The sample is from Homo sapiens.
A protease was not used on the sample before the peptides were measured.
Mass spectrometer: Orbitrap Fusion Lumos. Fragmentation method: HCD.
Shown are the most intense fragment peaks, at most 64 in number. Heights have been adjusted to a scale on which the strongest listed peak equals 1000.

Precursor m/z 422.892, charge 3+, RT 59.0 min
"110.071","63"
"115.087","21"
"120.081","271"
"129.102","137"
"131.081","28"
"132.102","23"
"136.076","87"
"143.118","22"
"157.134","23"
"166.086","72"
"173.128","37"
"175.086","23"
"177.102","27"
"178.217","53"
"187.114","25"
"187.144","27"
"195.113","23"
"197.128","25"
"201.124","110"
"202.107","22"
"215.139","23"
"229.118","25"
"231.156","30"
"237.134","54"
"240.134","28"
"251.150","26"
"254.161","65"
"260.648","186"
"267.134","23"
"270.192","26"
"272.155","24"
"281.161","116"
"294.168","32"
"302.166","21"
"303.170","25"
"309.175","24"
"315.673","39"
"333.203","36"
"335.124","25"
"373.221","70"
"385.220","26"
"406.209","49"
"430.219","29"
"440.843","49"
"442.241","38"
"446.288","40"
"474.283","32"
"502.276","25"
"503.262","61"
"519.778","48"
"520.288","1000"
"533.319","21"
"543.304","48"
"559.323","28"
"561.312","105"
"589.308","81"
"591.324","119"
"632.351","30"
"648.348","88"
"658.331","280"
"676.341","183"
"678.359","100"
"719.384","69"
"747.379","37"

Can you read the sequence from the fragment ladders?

For precursor m/z 422.892 and charge 3+: neutral mass 1265.654 Da.

y series (read from the C-terminus; start 19.018, water plus a proton):
y1 166.086: +147.068 = F
y2 267.134: +101.048 = T
y4 520.288: +253.154 = tentatively P + R, order unknown
y5 591.324: +71.036 = A
y6 678.359: +87.035 = S
Subtracting the last y ion from MH+: 588.30 = an unresolved gap

b series (read from the N-terminus; start 1.007, a proton):
b2 229.118: +228.111 = tentatively D + L/I, or E + V, or M + P, order unknown
b3 385.220: +156.102 = R
b4 442.241: +57.021 = G
b5 589.308: +147.067 = F
b6 676.341: +87.033 = S
b7 747.379: +71.038 = A

That gives [gap 228.111]RGFSA[gap 253.154]TF; these steps do not settle the rest.

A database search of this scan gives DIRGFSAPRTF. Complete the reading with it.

DI weighs 228.111, for the gap of 228.111.
PR weighs 253.154, for the gap of 253.154.
Whole peptide: calculated 1265.652 Da, measured 1265.654.

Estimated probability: 99%
Fragment assignments: 120.081 Imm-F | 166.086 y1 | 201.124 a2 | 229.118 b2 | 254.161 internal-PR | 260.648 y4^2 | 267.134 y2 | 270.192 internal-IR | 385.220 b3 | 406.209 y3-NH3 | 442.241 b4 | 474.283 internal-IRGF | 502.276 y4-H2O | 503.262 y4-NH3 | 519.778 y9^2 | 520.288 y4 | 561.312 a5 | 589.308 b5 | 591.324 y5 | 648.348 a6 | 658.331 b6-H2O | 676.341 b6 | 678.359 y6 | 719.384 a7 | 747.379 b7